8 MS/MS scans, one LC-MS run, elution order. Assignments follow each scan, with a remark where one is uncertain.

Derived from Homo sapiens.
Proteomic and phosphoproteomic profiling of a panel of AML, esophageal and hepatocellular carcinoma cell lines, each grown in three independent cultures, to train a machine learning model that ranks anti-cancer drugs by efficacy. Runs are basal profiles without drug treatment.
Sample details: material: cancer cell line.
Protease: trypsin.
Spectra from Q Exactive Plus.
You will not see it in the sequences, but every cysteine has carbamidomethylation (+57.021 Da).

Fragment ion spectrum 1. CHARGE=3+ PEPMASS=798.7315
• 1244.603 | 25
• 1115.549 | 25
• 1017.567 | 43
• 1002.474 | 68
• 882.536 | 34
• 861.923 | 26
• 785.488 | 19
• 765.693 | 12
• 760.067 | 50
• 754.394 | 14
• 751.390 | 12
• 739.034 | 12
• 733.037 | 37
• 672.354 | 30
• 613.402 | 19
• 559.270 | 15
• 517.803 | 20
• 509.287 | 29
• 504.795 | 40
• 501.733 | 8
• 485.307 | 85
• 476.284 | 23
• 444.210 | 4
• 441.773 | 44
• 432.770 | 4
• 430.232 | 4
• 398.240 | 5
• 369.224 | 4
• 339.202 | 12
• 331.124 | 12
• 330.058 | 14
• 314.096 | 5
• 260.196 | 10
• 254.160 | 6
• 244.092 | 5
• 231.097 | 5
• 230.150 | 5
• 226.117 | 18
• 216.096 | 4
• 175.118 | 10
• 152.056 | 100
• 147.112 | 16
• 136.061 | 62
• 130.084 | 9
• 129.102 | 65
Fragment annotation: y1 147.112; y2 260.196; y4 485.307; y5 613.402; y7 785.488; y8 882.536; y8++ 441.773; y15++ 861.923; b2 230.150; b4 430.232; b5 559.270; b6 672.354; b9 1002.474; b9++ 501.733; b10 1115.549; b11 1244.603; y1-H2O 129.102; y1-NH3 130.084; y8-H2O++ 432.770; y9-H3PO4++ 476.284; int(SQ) 216.096; int(PQ) 226.117; int(TE) 231.097; int(QD) 244.092; int(SQD) 331.124; int(PQI) 339.202; int(PTAK) 398.240; int(LSQD) 444.210
Suggested sequence: KTEAELSQDLETS(+79.97)PTAKPQIK
Probability correct: 98%
Precursor error: -0.0 ppm | Organism: Homo sapiens

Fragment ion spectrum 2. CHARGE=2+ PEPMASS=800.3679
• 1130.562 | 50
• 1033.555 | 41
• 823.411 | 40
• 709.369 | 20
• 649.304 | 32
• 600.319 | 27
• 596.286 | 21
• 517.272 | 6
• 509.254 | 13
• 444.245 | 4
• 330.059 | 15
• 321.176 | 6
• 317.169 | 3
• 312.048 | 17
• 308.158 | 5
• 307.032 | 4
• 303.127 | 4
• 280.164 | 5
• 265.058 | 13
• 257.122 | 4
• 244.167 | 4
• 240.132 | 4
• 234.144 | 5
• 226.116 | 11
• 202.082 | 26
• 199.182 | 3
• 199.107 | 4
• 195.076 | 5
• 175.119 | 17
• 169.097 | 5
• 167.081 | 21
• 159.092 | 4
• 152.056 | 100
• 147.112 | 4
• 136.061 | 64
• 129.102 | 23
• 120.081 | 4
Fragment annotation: y1 147.112; y2 234.144; y3 321.176; y5 509.254; y6 596.286; y7 709.369; y8 823.411; y10 1033.555; y10++ 517.272; y12++ 649.304; b2 202.082; b3 303.127; y1-H2O 129.102; y12-H3PO4++ 600.319
Suggested sequence: SNTPS(+79.97)PLNLSSTSSK
Probability correct: 99%
Precursor error: +1.5 ppm | Organism: Homo sapiens

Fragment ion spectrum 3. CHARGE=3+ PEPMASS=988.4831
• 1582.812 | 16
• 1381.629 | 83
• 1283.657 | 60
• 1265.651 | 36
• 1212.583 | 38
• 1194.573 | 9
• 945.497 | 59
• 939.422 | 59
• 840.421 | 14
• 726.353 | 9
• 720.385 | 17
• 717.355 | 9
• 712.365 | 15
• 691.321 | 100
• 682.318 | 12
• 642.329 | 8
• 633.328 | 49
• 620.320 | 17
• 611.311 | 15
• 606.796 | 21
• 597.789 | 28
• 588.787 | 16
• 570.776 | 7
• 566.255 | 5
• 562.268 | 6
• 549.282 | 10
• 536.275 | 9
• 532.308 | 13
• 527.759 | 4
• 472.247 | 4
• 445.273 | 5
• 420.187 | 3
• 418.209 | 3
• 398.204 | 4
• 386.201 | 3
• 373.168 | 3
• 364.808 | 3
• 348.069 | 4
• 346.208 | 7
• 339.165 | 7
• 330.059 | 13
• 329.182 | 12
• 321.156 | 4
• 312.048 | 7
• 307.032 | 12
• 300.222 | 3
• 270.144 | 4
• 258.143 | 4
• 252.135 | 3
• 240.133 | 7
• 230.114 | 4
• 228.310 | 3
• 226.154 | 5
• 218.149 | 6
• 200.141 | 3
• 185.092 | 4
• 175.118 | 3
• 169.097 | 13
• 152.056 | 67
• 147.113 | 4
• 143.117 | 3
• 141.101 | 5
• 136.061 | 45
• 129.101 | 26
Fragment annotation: y1 147.113; y2 218.149; y3 346.208; y4 445.273; y5 532.308; y7 720.385; y9 945.497; y13 1381.629; y13++ 691.321; b3 386.201; b6 611.311; b7 712.365; b8 840.421; b10++ 527.759; b12 1212.583; b12++ 606.796; b16 1582.812; y1-H2O 129.101; y2-H2O 200.141; y3-NH3 329.182; y5-NH3++ 258.143; y13-H3PO4 1283.657; y13-H3PO4++ 642.329; y13-H2O++ 682.318; b2-NH3 240.133; b3-NH3++ 185.092; b11-H2O++ 562.268; b12-H2O 1194.573; b12-H2O++ 597.789; b15-H2O++ 726.353; int(PA-CO) 141.101; int(PA) 169.097; int(TQ) 230.114; int(PAT-H2O) 252.135; int(PAT) 270.144; int(VDSA) 373.168; int(PATQ) 398.204
Suggested sequence: KQEGPATQVDSAVGTLPATS(+79.97)PQSTSVQAK
Probability correct: 80%
Other possibilities: KQEGPATQVDSAVGTLPAT(+79.97)SPQSTSVQAK (confidence 15%)
Organism: Homo sapiens

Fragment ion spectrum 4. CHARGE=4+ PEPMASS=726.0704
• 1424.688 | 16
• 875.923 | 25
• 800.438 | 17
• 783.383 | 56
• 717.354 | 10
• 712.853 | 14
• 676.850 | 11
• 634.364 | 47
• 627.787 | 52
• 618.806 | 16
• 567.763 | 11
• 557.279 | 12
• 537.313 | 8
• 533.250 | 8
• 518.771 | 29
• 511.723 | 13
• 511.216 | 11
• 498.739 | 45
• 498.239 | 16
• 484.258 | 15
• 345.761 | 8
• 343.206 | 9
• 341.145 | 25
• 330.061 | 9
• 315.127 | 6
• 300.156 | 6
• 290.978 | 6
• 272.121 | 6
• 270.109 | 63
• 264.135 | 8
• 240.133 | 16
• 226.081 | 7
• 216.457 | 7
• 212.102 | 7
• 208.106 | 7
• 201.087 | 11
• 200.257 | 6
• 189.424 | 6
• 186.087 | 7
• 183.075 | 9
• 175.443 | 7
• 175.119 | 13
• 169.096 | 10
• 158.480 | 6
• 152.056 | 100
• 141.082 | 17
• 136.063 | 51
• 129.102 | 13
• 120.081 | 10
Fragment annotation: y1 175.119; y5 557.279; y7 783.383; y13 1424.688; y13++ 712.853; y16++ 875.923; b2 201.087; b2-H2O 183.075; b3-H3PO4 270.109; b4-H3PO4 341.145; int(APA) 240.133; int(TPT) 300.156
Suggested sequence: (+42.01)-SAS(+79.97)APAAEGEGTPTQPASEKEPEMPGPR
Probability correct: 60%
Other possibilities: (+42.01)-SASAPAAEGEGT(+79.97)PTQPASEKEPEMPGPR (confidence 20%); (+42.01)-S(+79.97)ASAPAAEGEGTPTQPASEKEPEMPGPR (confidence 10%)
Organism: Homo sapiens

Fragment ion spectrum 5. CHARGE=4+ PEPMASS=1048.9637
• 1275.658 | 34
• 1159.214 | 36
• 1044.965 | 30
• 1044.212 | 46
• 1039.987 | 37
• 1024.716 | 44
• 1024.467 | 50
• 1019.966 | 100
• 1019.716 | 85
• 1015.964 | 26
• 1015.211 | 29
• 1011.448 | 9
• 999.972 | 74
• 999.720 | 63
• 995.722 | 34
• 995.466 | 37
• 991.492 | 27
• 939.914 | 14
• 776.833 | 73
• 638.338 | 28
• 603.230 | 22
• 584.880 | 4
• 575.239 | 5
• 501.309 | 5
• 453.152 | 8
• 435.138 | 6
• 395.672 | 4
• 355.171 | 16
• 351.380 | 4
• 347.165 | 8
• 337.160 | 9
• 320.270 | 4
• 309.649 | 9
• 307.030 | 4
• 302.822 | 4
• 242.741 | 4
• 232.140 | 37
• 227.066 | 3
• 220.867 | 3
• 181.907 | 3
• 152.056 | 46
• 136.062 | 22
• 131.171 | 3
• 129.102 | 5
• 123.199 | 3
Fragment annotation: y2 232.140; y3 347.165; y5++ 309.649; y7++ 395.672; y15++ 776.833; b3 453.152; y19-H3PO4++ 939.914; b3-H3PO4 355.171; b3-H2O 435.138; b5-H2O 603.230; prec-H3PO4++++ 1024.467; prec-H3PO4++++ iso1 1024.716
Suggested sequence: ERS(+79.97)PAPPPPAVFPAARPEPGDGLSS(+79.97)PAGGSYETGDRDDGR
Probability correct: 50%
Other possibilities: ERS(+79.97)PAPPPPAVFPAARPEPGDGLS(+79.97)SPAGGSYETGDRDDGR (confidence 5%)

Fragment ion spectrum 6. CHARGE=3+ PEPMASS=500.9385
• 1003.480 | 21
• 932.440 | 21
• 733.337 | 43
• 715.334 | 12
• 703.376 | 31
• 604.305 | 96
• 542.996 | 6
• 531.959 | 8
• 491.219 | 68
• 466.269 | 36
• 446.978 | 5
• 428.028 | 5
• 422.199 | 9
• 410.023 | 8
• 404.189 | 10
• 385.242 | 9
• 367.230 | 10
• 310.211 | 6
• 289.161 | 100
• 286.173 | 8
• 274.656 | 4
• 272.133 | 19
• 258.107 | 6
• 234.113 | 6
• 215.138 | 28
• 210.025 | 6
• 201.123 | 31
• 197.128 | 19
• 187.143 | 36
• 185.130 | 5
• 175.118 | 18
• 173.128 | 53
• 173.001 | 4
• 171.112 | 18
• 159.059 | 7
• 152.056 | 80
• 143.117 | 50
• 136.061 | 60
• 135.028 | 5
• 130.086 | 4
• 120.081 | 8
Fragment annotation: y1 175.118; y2 289.161; y3 404.189; y4 491.219; y5 604.305; y6 733.337; y8 932.440; y9 1003.480; b2 171.112; b4 385.242; y2-NH3 272.133; y6-H2O 715.334; y7-H2O++ 422.199; b4-H2O 367.230; a2 143.117; int(LS-CO) 173.128; int(IT-CO) 187.143; int(IT-H2O) 197.128; int(LS) 201.123; int(IT) 215.138; int(QE) 258.107; int(TIA) 286.173
Suggested sequence: GLITIAAQELSDNR
Probability correct: 99%
Precursor error: -0.5 ppm | Organism: Homo sapiens

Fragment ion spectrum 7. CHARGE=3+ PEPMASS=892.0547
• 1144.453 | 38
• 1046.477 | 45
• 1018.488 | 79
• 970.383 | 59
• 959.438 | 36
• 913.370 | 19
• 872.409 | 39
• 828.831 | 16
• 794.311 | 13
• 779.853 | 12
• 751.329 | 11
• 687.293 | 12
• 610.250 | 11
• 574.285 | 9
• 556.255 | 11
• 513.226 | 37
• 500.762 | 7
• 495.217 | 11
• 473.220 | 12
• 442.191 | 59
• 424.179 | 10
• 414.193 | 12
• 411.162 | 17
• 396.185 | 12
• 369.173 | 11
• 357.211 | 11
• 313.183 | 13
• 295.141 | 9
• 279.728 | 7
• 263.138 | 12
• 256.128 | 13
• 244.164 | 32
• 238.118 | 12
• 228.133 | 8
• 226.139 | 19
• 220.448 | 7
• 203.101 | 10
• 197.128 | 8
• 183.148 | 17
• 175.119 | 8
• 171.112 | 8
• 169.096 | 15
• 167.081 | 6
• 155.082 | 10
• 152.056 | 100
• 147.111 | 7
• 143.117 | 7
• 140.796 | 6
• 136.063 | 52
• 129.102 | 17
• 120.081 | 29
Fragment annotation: y1 147.111; y2 244.164; y3 411.162; y5 610.250; y8 913.370; y9 970.383; y11 1144.453; y17++ 828.831; b6 687.293; b9 1018.488; y1-H2O 129.102; y3-H3PO4 313.183; y9-H3PO4 872.409; y10-H3PO4 959.438; y11-H3PO4 1046.477; y17-H3PO4++ 779.853; int(GP) 155.082; int(PGT-H2O) 238.118; int(PGT) 256.128; int(PGTGE) 442.191; int(PGTGEA) 513.226; immonium F 120.081
Suggested sequence: MGPICQLAFPGTGEASSGSTDAQS(+79.97)PK
Probability correct: 90%
Precursor error: -1.1 ppm | Organism: Homo sapiens

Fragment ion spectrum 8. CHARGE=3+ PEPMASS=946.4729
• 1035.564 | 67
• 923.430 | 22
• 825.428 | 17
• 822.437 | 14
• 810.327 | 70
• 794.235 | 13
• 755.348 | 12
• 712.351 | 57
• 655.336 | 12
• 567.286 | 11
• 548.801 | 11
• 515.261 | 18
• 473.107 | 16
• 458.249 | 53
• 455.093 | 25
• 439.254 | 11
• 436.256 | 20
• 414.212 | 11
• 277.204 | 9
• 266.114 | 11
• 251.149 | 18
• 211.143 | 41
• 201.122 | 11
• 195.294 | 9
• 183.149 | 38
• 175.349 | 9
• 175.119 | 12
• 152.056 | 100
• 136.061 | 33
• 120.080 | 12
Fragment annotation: y1 175.119; y3 458.249; y6 810.327; y9++ 567.286; b2 251.149; b3 414.212; b4 515.261; b7 822.437; y5-H3PO4 655.336; y6-H3PO4 712.351; y7-H3PO4 825.428; y9-H3PO4 1035.564; int(PL-CO) 183.149; int(PL) 211.143; int(PPLQ) 436.256; int(PIID) 439.254
Suggested sequence: LHYTPPLQSPIIDNDPLLGQS(+79.97)PWR
Probability correct: 90%
Precursor error: +0.7 ppm | Organism: Homo sapiens